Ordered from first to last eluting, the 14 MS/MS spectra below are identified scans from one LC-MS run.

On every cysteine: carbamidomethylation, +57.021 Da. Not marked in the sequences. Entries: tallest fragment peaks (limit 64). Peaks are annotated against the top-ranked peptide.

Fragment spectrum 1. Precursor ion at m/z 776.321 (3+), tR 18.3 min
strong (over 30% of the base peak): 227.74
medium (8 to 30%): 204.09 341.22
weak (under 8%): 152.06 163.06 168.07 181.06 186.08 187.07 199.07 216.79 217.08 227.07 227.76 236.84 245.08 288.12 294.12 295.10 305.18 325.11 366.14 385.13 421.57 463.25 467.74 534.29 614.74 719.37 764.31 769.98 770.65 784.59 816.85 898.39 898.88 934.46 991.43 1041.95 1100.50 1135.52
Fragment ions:
305.18,y3
463.25,y5
534.29,y6
719.37,y8
934.46,y10
467.74,y10++
1135.52,y12
816.85,y16++
898.39,y17++
991.43,y19++
1041.95,y20++
245.08,b2
227.07,b2-H2O
385.13,b4-H2O
217.08,a2
770.65,prec-NH3+++
288.12,internal TGE
Interpretation: EDTGEYECHASNSQGQASASAK
Est. probability: 90%
Bond coverage: 10 of 21

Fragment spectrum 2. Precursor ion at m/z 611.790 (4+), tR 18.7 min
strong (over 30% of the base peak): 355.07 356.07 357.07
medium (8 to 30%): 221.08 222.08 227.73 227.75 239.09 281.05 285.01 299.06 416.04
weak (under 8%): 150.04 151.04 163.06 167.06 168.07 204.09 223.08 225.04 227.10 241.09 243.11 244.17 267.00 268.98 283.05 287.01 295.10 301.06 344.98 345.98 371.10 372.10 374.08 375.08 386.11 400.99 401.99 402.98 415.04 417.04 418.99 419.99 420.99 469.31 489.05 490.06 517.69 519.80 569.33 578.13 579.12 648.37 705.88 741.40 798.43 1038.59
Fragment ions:
244.17,y2
469.31,y4
1038.59,y9
519.80,y9++
569.33,y10++
648.37,y12++
705.88,y13++
741.40,y14++
798.43,y15++
386.11,b4-H2O
Interpretation: EGGCSTEQNADASVPENTKPKPK
Est. probability: 90%
Bond coverage: 8 of 22

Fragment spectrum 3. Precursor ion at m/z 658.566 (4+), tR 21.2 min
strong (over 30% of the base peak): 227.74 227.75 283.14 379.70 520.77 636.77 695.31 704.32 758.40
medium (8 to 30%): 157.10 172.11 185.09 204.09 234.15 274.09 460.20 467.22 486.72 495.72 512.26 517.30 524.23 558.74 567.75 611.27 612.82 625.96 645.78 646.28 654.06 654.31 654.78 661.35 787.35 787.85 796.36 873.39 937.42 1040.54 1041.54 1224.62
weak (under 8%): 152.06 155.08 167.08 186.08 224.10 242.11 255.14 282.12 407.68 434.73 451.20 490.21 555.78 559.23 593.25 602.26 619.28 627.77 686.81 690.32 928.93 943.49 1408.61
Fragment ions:
234.15,y2
517.30,y5
661.35,y7
758.40,y8
379.70,y8++
943.49,y10
1040.54,y11
520.77,y11++
1224.62,y13
612.82,y13++
282.12,b3
490.21,b5
460.20,b10++
495.72,b11++
524.23,b12++
567.75,b13++
611.27,b14++
654.78,b15++
704.32,b16++
796.36,b18++
873.39,b20++
937.42,b21++
434.73,y9-H2O++
512.26,y11-NH3++
555.78,y12-NH3++
559.23,b6-H2O
407.68,b9-H2O++
451.20,b10-H2O++
486.72,b11-H2O++
558.74,b13-H2O++
602.26,b14-H2O++
645.78,b15-H2O++
695.31,b16-H2O++
787.35,b18-H2O++
654.06,prec-H2O++++
654.31,prec-NH3++++
155.08,internal GP
157.10,internal PS-CO
167.08,internal PS-H2O
185.09,internal PS
224.10,internal SGP-H2O
242.11,internal SGP
283.14,internal PGQ
467.22,internal PSPGQ
646.28,b15-H2O++ iso1
787.85,b18-H2O++ iso1
1041.54,y11 iso1
Interpretation: GSHAHSGPTSAGSSSVPSPGQPGSPSVSK
Est. probability: 99%
Bond coverage: 16 of 28

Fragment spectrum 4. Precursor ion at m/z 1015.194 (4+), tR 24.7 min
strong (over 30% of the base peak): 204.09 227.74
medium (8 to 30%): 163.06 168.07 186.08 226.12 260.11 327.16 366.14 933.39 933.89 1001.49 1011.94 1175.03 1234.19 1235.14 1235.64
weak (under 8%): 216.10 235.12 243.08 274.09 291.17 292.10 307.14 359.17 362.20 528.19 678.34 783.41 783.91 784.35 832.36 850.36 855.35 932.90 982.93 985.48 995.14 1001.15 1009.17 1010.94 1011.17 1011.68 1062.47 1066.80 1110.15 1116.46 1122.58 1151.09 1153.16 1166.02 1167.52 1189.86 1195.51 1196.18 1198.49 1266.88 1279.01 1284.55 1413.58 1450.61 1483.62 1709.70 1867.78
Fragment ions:
291.17,y3
362.20,y4
678.34,y7
1483.62,y14
1011.94,y19++
1062.47,y20++
1175.03,y22++
1066.80,y29+++
1266.88,y34+++
260.11,b2
359.17,b3
1195.51,b10
1709.70,b14
855.35,b14++
1166.02,y22-H2O++
243.08,b2-NH3
1010.94,prec-NH3++++
216.10,internal AGS
327.16,internal PQT
Interpretation: MQVDQEEPHTEEQQPQTPAENKAESEEMETSQAGSK
Est. probability: 90%
Bond coverage: 11 of 35

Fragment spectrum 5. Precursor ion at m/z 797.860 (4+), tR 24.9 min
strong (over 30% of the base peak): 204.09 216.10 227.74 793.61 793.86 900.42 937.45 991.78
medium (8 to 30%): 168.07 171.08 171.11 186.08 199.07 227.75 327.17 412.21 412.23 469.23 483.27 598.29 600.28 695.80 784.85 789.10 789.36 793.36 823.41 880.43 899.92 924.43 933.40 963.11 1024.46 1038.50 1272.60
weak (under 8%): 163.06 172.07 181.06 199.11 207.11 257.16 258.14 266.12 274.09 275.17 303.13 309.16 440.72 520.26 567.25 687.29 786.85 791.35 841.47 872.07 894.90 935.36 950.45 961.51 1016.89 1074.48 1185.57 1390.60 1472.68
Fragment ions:
275.17,y2
412.23,y3
483.27,y4
598.29,y5
823.41,y7
412.21,y7++
880.43,y8
440.72,y8++
937.45,y9
469.23,y9++
1038.50,y10
1185.57,y11
1272.60,y12
1472.68,y14
899.92,y17++
600.28,y17+++
950.45,y18++
1074.48,y20++
924.43,y26+++
991.78,y28+++
216.10,b2
303.13,b3
1390.60,b13
695.80,b13++
257.16,y2-H2O
258.14,y2-NH3
199.07,b2-NH3
687.29,b13-NH3++
793.36,prec-H2O++++
793.61,prec-NH3++++
171.11,internal TP-CO
199.11,internal TP
266.12,internal HQ
309.16,internal PTQ-H2O
327.17,internal PTQ
793.86,prec-NH3++++ iso1
900.42,y17++ iso1
Interpretation: TNSDSALHQSTM[+15.9949]TPTQAESFTGGPQDAHQK
Est. probability: 99%
Bond coverage: 17 of 29

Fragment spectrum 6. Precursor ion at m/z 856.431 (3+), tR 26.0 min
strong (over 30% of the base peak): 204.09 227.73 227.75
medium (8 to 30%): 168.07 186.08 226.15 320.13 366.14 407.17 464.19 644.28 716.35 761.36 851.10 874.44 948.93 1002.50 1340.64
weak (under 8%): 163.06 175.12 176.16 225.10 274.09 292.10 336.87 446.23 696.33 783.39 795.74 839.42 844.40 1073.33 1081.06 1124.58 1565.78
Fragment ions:
175.12,y1
716.35,y6
1340.64,y12
1565.78,y14
783.39,y14++
1081.06,y20++
1124.58,y21++
795.74,y22+++
320.13,b3
407.17,b4
204.09,b4++
464.19,b5
761.36,b8
874.44,b9
1002.50,b10
644.28,b7-H2O
225.10,internal HS
226.15,internal PK
Interpretation: [-17.0265]-QAHSGPTVLQPKPEAQAQPQMQGR
Est. probability: 90%
Bond coverage: 10 of 23

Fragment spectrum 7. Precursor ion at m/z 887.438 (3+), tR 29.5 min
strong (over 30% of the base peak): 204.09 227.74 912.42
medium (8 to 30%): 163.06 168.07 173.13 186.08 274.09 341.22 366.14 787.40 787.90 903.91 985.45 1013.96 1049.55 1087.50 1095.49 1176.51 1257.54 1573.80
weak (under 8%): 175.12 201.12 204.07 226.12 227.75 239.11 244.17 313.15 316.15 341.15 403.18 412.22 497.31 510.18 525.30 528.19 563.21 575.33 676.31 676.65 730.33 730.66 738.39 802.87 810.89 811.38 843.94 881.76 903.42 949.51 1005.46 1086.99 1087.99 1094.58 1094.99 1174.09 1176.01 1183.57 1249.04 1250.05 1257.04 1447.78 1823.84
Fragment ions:
244.17,y2
341.22,y3
949.51,y9
1573.80,y15
787.40,y15++
843.94,y16++
1049.55,y20++
201.12,b2
316.15,b3
403.18,b4
563.21,b5
1087.50,b10
173.13,a2
881.76,prec-NH3+++
787.90,y15++ iso1
Interpretation: SLDSCPSQVLPQDGQVTATHPTPPK
Est. probability: 90%
Bond coverage: 9 of 24

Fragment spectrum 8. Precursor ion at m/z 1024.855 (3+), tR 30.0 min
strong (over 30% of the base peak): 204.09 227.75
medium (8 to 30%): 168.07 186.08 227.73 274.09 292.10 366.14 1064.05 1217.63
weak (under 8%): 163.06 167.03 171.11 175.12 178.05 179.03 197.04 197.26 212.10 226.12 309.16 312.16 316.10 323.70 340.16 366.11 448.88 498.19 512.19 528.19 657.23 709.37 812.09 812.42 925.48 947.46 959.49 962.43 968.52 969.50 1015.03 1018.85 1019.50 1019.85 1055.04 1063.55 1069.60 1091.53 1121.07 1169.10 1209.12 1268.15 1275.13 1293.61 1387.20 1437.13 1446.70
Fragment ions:
175.12,y1
968.52,y10
1015.03,y19++
1063.55,y20++
1169.10,y22++
1217.63,y23++
1387.20,y26++
947.46,b9
1055.04,y20-NH3++
1209.12,y23-NH3++
171.11,a2
1018.85,prec-H2O+++
1064.05,y20++ iso1
Interpretation: TPTPQNPPNPPSQQSTLYRPPSSLAPGSR
Est. probability: 90%
Bond coverage: 7 of 28

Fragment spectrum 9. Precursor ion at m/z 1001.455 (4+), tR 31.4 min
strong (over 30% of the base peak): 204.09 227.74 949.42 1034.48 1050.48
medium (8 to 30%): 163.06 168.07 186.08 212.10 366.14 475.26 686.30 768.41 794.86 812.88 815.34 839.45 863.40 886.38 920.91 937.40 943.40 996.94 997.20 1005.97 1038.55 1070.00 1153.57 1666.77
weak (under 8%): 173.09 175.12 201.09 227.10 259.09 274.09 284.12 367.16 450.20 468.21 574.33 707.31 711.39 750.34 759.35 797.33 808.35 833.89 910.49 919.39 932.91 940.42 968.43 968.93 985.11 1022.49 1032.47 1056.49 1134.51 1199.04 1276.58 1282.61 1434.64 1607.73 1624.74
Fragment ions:
175.12,y1
475.26,y4
574.33,y5
711.39,y6
768.41,y7
839.45,y8
910.49,y9
1038.55,y10
1153.57,y11
1282.61,y12
1624.74,y15
812.88,y15++
863.40,y16++
920.91,y17++
949.42,y18++
1005.97,y19++
1034.48,y20++
1070.00,y21++
1134.51,y22++
1199.04,y23++
985.11,y29+++
284.12,b3
707.31,b7
808.35,b8
937.40,b9
1050.48,b10
1276.58,b12
1434.64,b14
932.91,b18++
968.43,b19++
996.94,b20++
1607.73,y15-NH3
940.42,y18-H2O++
919.39,b9-H2O
1032.47,b10-H2O
759.35,b15-H2O++
794.86,b16-H2O++
1022.49,a10
997.20,prec-NH3++++
173.09,internal AT
201.09,internal AE
212.10,internal PN
227.10,internal PE
259.09,internal EE
968.93,b19++ iso1
Interpretation: [-17.0265]-QATAQSHTEIPEGTTAEEAGIGDTPNMEDQAAGHVTQAR
Est. probability: 99%
Bond coverage: 26 of 38

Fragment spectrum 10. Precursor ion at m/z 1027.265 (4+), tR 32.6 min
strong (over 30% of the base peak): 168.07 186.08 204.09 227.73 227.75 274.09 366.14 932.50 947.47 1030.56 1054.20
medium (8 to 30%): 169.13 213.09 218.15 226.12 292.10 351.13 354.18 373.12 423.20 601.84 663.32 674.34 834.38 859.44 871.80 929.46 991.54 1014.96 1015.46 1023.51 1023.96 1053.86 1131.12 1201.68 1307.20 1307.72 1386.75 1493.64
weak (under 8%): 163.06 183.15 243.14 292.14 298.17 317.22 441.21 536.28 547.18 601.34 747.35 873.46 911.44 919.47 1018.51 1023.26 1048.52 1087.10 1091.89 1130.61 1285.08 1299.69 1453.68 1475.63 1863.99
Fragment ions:
218.15,y2
317.22,y3
991.54,y10
1201.68,y12
601.34,y12++
1386.75,y14
1863.99,y19
932.50,y19++
1030.56,y21++
1087.10,y22++
1130.61,y23++
1307.20,y26++
871.80,y26+++
1053.86,y31+++
747.35,b7
834.38,b8
947.47,b9
1493.64,b14
1023.96,b19++
929.46,b9-H2O
1475.63,b14-H2O
1014.96,b19-H2O++
919.47,a9
292.14,internal PGH
298.17,internal SLP
354.18,internal PQQ
373.12,internal PDC
441.21,internal SPQQ
547.18,internal PDCSS
1015.46,b19-H2O++ iso1
1054.20,y31+++ iso1
Interpretation: SSVKDETSLPDCSSPQQSIPVPGHSVGQPISTGSQTLVAK
Est. probability: 90%
Bond coverage: 13 of 39

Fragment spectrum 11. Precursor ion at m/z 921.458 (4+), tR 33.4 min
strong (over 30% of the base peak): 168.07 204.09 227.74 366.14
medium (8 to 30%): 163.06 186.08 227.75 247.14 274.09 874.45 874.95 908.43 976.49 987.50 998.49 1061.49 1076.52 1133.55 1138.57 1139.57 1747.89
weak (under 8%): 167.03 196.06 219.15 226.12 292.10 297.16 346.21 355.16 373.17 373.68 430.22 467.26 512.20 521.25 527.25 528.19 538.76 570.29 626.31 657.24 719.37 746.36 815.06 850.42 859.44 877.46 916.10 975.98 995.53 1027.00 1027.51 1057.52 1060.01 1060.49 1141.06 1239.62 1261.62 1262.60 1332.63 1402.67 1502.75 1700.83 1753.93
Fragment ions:
908.43,y8
1076.52,y10
538.76,y10++
1133.55,y11
1332.63,y14
850.42,y18++
998.49,y21++
1027.00,y22++
521.25,b6
746.36,b9
373.68,b9++
859.44,b10
430.22,b10++
987.50,b11
1700.83,y37-NH3++
1027.51,y22++ iso1
Interpretation: HGAPSAPGALQPLTSSSAGPAQPGNVAGAGPAPTEGFTEK
Est. probability: 90%
Bond coverage: 11 of 39

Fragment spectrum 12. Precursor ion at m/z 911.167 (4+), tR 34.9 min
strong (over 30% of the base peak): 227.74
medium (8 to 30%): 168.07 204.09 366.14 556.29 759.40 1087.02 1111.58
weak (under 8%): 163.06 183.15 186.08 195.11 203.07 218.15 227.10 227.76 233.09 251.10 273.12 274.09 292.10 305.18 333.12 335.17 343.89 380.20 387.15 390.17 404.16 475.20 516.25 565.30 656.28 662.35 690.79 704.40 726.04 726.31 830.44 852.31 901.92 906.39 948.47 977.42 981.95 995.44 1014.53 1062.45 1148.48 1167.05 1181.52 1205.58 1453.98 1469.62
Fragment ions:
218.15,y2
565.30,y5
662.35,y6
759.40,y7
380.20,y7++
830.44,y8
1014.53,y10
1111.58,y11
556.29,y11++
981.95,y18++
1087.02,y20++
333.12,b3
404.16,b4
475.20,b5
1148.48,b12
1469.62,b15
273.12,internal SNA
387.15,internal PSSD
390.17,internal PEY
Interpretation: MSNAAPSSDSSLYSAPLPEYSSCQPPSAPPPSYAK
Est. probability: 90%
Bond coverage: 13 of 34

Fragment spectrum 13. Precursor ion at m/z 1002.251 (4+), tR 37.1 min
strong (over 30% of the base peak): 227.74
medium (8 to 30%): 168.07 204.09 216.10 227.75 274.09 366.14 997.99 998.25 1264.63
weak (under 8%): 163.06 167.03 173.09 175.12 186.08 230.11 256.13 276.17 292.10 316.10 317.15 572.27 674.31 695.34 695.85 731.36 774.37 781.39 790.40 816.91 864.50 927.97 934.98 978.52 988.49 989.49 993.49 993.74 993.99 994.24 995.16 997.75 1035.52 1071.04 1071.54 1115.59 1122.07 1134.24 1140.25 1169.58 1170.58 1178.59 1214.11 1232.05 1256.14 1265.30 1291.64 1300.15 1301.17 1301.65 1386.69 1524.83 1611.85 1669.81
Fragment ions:
175.12,y1
276.17,y2
864.50,y7
1115.59,y9
1524.83,y13
1611.85,y14
927.97,y16++
1035.52,y18++
1071.04,y19++
1178.59,y21++
1214.11,y22++
1264.63,y23++
1300.15,y24++
216.10,b2
317.15,b3
1169.58,y21-H2O++
1291.64,y24-NH3++
572.27,b6-H2O
674.31,b7-NH3
774.37,b8-H2O
988.49,b10-H2O
989.49,b10-NH3
997.75,prec-H2O++++
997.99,prec-NH3++++
998.25,prec-NH3++++ iso1
1071.54,y19++ iso1
Interpretation: TNTSSVTTTITQATATANTANTENSPQALHNSQFLLTR
Est. probability: 90%
Bond coverage: 15 of 37

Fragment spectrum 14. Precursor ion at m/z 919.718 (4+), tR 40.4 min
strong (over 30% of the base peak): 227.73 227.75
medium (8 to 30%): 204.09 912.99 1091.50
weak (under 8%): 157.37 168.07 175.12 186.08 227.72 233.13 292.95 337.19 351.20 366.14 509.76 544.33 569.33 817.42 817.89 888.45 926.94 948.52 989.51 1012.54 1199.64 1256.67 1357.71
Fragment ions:
175.12,y1
817.42,y7
888.45,y8
989.51,y9
1199.64,y11
1256.67,y12
1357.71,y13
912.99,y18++
948.52,y19++
1012.54,y20++
1091.50,b12
337.19,internal PPAA
Interpretation: TTAGSYSSPPAAPYSTLQAPALSVTGPITANSEQIAR
Est. probability: 90%
Bond coverage: 11 of 36

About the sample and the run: Proteins were subjected to digestion with trypsin. MS/MS fragmentation: HCD.